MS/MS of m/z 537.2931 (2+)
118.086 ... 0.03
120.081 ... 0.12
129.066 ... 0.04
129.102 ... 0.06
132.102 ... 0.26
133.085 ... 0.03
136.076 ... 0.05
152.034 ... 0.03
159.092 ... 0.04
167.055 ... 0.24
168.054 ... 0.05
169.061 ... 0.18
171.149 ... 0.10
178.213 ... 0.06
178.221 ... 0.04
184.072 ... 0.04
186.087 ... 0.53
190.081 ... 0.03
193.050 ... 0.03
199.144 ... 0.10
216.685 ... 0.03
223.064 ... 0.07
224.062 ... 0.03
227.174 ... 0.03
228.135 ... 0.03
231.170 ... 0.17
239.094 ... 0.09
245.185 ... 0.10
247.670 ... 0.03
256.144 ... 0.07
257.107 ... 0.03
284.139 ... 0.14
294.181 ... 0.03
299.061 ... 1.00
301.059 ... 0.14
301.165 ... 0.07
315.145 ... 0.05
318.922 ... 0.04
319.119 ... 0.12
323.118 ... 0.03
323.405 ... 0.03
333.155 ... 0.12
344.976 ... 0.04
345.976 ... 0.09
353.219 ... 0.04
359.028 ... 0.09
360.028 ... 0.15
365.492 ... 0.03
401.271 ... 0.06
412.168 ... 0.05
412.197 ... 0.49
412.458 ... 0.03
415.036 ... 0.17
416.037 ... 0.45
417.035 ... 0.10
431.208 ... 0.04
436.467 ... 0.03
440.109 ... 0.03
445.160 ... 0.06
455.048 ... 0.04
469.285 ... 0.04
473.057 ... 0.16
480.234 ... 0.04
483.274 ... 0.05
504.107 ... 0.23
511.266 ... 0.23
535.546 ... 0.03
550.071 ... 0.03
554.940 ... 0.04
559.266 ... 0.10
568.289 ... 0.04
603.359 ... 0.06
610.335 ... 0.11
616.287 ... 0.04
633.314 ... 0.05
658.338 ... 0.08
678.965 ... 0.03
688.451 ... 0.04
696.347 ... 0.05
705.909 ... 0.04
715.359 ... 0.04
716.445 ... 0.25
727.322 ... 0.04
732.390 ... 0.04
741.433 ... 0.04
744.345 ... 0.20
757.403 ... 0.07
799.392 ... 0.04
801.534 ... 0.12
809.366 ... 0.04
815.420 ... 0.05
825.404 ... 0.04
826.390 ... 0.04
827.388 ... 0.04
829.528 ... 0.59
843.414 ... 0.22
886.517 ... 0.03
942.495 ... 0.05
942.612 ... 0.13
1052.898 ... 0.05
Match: GQFPWQVVL (confident, 99%)
Modified residues: none
Mass error: +1.0 ppm
Matched intensity: 31%
Backbone bonds with an ion: 6 of 8
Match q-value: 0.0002
Protein match: Coagulation factor IX (F9, P00740)
Location: 236-244
Organism: Homo sapiens
Observed mass: 1072.572 Da
Marked peaks:
y1	132.10
y2	231.17
y6	741.43
b2	186.09
b3	333.16
b5	616.29
b6	744.35
b7	843.41
b2-17	169.06
b3-18	315.15
b4-18	412.20
b6-17	727.32
b7-18	825.40
b7-17	826.39
a7	815.42
FPW internal	431.21
PWQV internal	511.27
QFPW internal	559.27
PWQVV internal	610.34
immonium F	120.08
immonium W	159.09
b7-17 13C	827.39

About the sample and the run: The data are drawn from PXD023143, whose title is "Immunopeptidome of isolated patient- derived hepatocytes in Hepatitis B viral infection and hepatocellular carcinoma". Sample: Homo sapiens. These are peptides measured without any protease digest. How were the spectra acquired? On Orbitrap Fusion Lumos, using HCD.